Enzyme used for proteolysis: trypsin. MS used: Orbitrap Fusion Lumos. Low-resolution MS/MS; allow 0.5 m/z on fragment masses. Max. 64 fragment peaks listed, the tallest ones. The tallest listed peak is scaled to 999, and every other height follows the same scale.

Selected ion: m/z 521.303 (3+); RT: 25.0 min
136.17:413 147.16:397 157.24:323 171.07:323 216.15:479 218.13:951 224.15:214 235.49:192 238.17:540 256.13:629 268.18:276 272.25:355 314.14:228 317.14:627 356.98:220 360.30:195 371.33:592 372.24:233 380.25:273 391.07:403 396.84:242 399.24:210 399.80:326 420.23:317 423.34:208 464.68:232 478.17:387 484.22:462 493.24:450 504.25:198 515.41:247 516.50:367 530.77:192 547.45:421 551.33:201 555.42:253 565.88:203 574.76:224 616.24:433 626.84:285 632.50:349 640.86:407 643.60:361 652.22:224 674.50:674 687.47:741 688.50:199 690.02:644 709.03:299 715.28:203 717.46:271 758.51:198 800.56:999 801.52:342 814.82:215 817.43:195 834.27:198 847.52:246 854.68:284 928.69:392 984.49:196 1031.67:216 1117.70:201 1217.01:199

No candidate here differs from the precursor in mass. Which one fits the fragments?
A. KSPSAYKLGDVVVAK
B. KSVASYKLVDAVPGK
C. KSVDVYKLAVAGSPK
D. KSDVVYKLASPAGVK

Answer: A
Matched b and y ions per candidate: 12 for A, 4 for B, 5 for C and 5 for D.

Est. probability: 0.99
Matched peaks:
* 136.17 = imm Y
* 147.16 = y_1
* 157.24 = b_3^2
* 216.15 = b_2
* 218.13 = y_2
* 317.14 = y_3
* 399.24 = y_4-NH3
* 464.68 = y_9^2
* 515.41 = y_5
* 687.47 = y_7
* 688.50 = y_7 M+1
* 717.46 = y_14^2
* 800.56 = y_8
* 801.52 = y_8 M+1
* 928.69 = y_9